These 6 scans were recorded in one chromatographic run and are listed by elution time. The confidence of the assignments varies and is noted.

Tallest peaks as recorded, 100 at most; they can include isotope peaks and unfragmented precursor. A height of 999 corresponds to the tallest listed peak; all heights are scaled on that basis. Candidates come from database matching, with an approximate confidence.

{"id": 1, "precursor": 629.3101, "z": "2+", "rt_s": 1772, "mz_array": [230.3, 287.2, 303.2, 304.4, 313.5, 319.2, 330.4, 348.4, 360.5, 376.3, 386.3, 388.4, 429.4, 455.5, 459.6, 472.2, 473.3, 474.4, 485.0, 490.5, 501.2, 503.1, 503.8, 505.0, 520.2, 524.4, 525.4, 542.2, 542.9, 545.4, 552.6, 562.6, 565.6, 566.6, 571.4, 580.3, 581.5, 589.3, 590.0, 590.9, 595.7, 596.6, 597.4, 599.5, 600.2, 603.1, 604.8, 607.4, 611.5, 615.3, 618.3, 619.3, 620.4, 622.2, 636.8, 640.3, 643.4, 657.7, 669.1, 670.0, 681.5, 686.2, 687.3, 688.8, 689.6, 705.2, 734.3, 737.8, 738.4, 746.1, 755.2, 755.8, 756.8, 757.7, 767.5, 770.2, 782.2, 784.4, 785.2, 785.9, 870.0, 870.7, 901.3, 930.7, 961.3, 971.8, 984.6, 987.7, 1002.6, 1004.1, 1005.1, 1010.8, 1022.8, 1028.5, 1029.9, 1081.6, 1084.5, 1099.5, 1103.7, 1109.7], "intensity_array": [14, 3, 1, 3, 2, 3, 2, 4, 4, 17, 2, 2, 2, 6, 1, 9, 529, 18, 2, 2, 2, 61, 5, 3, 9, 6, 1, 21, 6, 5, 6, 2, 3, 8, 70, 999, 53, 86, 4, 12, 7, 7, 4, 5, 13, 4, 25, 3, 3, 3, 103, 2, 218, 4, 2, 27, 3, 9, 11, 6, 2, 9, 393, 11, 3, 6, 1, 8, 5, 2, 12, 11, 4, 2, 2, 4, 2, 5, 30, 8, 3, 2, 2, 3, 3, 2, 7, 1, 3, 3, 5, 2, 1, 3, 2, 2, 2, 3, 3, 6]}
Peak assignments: y2 +PK[TMT6plex] 473.3, y3 +S[Phospho] 640.3, b3 +[TMT6plex]-GTD 503.1, b4 +D 618.3, b5 +S[Phospho] 785.2, y3-H3PO4 542.2, b5-H3PO4 687.3, precursor-H3PO4^2 580.3, precursor-H2O^2 620.4, y2+i 474.4, b4+i 619.3
Best candidate: [TMT6plex]-GTDDS[Phospho]PK[TMT6plex]
Conf.: very strong

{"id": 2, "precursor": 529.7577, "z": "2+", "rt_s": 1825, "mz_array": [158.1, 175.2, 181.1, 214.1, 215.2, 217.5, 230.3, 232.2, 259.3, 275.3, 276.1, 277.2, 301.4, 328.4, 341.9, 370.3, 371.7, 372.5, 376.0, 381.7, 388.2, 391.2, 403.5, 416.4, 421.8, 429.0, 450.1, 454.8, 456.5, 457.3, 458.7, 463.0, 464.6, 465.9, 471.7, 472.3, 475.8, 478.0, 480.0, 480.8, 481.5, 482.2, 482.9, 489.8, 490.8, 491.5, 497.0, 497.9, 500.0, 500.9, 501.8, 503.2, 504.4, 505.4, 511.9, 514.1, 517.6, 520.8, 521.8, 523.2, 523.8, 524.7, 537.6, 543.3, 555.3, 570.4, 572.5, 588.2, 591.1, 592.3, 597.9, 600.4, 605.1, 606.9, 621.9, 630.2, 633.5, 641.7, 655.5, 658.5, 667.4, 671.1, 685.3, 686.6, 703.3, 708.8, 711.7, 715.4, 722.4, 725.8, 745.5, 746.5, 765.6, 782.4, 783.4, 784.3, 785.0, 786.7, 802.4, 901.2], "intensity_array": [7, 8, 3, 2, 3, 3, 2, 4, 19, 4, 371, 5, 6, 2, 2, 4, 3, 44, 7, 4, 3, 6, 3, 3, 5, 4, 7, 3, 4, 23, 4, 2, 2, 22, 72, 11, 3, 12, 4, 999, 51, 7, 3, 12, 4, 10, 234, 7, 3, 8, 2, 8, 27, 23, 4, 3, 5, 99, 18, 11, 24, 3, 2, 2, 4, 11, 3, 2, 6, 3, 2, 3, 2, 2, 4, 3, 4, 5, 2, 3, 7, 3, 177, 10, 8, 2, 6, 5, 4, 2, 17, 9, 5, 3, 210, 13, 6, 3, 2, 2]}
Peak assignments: y2 +TR 276.1, y4 +LD 504.4, b5 783.4, b3-H3PO4 457.3, b5-H3PO4 685.3, precursor-H3PO4^2 480.8, precursor-H2O^2 520.8, b5+i 784.3
Best candidate: [TMT6plex]-ASS[Phospho]LDTR
Conf.: weak
Alternatives: [TMT6plex]-AS[Phospho]SLDTR (very weak)

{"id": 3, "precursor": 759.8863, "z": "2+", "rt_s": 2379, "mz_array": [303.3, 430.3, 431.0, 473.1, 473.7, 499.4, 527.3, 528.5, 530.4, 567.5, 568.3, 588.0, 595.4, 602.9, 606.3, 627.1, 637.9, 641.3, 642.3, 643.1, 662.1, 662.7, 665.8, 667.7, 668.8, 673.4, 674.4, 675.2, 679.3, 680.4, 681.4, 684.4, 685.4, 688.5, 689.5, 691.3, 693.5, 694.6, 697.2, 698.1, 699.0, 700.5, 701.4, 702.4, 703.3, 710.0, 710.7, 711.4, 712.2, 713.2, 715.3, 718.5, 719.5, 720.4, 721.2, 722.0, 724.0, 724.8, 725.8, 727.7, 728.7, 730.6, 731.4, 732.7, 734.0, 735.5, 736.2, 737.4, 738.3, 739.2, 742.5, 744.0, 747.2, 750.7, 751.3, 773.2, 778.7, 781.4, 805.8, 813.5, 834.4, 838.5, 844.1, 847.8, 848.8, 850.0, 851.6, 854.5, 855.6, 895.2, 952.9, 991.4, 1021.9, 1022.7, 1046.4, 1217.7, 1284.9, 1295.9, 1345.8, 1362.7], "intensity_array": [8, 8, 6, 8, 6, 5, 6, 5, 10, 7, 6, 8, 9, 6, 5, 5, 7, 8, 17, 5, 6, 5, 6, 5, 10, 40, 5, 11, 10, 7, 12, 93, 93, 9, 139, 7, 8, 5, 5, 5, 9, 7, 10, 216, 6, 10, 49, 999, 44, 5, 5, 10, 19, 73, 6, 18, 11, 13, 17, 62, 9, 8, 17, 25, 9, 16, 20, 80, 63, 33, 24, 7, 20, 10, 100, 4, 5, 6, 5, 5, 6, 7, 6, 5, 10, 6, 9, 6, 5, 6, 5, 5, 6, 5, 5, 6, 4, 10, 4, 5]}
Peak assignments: y8 684.4, b5-H3PO4 737.4, precursor-H3PO4^2 711.4
Best candidate: [TMT6plex]-TVHTS[Phospho]PGGGLGAR
Conf.: moderate
Alternatives: [TMT6plex]-TVHT[Phospho]SPGGGLGAR (very weak)

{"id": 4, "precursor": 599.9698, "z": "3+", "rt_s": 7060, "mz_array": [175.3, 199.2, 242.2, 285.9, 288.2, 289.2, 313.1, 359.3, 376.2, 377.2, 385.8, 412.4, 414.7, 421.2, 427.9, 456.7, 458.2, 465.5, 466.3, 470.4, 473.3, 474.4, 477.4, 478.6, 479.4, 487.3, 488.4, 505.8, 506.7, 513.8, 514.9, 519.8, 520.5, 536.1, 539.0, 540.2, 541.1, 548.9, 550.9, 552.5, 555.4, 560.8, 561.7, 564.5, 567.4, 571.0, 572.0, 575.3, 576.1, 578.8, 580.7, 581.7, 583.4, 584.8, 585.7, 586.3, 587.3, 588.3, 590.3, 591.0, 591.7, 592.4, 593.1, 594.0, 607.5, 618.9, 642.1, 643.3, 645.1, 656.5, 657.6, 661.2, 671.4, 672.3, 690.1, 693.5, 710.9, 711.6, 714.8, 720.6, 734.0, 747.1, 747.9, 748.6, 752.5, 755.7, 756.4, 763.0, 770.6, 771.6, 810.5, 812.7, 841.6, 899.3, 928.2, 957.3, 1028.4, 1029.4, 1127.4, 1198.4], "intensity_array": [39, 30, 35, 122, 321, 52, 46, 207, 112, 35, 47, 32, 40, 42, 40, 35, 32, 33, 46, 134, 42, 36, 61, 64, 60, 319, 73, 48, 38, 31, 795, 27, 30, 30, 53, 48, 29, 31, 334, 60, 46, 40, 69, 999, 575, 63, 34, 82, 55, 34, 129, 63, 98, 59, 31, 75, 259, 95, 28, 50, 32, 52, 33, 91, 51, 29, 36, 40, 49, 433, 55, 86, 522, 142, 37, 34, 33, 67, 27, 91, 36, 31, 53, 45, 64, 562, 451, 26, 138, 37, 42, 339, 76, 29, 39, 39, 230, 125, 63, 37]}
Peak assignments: y2 +IR 288.2, y3 +A 359.3, y4 +Q 487.3, y6 +AI 671.4, y7 +V 770.6, y7^2 385.8, y8 +A 841.6, b4 661.2, b7 +S[Phospho]EA 1028.4, b7^2 514.9, b8^2 +V 564.5, b9 +A 1198.4, b10^2 +I 656.5, b11^2 +Q 720.6, b12^2 +A 755.7, b13^2 +I 812.7, y5-NH3 583.4, b4-H2O 643.3, b9-H3PO4^2 550.9, y4-NH3 or b6-H2O^2 470.4, precursor-H3PO4^3 567.4, precursor-H2O^3 594.0, y4+i 488.4, y6+i 672.3, y7+i 771.6, b7+i 1029.4
Best candidate: [TMT6plex]-TDSQS[Phospho]EAVAIQAIR
Conf.: moderate
Alternatives: [TMT6plex]-TDS[Phospho]QSEAVAIQAIR (very weak); [TMT6plex]-T[Phospho]DSQSEAVAIQAIR (very weak)

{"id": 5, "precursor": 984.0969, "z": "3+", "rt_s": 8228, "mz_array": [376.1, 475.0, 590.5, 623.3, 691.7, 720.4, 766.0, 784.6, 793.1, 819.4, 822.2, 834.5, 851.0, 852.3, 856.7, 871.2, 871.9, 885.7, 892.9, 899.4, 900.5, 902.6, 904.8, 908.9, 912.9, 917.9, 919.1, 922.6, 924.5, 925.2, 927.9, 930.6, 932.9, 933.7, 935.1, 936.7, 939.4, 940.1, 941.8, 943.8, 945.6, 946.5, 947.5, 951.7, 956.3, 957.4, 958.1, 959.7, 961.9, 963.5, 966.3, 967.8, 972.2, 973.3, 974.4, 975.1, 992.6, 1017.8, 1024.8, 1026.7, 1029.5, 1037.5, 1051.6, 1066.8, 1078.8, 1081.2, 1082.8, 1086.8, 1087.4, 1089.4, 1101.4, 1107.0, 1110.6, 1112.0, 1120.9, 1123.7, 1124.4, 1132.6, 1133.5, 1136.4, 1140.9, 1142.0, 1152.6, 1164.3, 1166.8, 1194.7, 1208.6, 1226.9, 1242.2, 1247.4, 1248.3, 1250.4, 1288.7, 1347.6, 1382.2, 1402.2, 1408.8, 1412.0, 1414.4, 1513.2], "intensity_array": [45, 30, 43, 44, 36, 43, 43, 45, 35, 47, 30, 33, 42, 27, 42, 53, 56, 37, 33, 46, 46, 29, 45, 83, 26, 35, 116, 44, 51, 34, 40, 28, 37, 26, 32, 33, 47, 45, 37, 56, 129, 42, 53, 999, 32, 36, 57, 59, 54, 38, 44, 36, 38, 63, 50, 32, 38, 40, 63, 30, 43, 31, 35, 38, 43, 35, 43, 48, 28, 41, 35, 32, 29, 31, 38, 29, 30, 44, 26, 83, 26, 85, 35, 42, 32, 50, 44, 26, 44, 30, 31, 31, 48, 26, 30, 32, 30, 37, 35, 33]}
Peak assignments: none made
Best candidate: unidentified

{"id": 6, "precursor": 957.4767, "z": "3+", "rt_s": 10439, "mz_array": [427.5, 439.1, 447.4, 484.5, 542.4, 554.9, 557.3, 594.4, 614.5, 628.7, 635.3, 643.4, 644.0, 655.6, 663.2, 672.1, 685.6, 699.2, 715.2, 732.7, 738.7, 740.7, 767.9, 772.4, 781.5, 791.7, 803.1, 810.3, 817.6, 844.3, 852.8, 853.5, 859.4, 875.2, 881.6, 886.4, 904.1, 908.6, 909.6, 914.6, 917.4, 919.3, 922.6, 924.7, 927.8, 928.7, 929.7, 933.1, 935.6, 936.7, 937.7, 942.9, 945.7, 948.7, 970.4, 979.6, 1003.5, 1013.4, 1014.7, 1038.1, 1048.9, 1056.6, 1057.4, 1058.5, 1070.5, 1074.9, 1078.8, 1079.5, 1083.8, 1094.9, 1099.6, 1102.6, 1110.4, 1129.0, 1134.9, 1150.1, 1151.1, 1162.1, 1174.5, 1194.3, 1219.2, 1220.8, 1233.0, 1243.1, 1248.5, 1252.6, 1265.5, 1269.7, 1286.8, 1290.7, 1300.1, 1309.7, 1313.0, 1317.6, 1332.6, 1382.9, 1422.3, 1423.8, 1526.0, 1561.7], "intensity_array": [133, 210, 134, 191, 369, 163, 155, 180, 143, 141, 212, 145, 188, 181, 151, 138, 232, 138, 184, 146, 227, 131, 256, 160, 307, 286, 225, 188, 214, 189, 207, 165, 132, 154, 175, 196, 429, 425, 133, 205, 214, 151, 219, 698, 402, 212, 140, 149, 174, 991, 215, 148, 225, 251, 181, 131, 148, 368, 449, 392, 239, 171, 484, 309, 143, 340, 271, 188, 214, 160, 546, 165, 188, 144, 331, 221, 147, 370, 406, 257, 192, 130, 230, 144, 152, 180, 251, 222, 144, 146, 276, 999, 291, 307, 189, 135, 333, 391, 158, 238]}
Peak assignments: y5 542.4, y10 1013.4, y11 +T[Phospho] 1194.3, y12 +A 1265.5, y16 1561.7, y16^2 781.5, b11 1309.7, b14^2 +PGA 767.9, y7 or y16-H2O^2 772.4, b25^2 or b26-H3PO4^2 1300.1, precursor-H3PO4^3 924.7
Best candidate: [TMT6plex]-GPGDVVSIEILPGAAAT[Phospho]PSGDDAQAPR
Conf.: strong

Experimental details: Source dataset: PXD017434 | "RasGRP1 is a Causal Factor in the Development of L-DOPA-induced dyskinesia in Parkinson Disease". This sample is of Mus musculus origin. Cleaved with trypsin. MS/MS on Orbitrap Fusion, fragmentation by CID. Fragments were measured at unit resolution, so match them within 0.5 m/z.